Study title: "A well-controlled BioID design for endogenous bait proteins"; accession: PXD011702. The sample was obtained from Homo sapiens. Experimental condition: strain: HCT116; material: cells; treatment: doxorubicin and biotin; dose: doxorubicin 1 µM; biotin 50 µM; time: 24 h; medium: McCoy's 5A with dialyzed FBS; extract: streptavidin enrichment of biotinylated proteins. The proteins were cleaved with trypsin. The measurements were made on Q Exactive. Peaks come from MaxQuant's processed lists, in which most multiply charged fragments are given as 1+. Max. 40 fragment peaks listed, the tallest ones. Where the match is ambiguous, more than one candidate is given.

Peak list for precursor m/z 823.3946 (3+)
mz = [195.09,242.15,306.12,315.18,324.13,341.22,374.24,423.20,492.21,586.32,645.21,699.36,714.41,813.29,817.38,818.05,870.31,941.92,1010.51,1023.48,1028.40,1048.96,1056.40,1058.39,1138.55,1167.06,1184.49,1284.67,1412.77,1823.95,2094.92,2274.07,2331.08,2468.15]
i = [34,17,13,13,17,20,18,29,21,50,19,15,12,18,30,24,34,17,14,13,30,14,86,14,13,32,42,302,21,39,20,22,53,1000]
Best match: unknown
Measured neutral mass: 2467.162 Da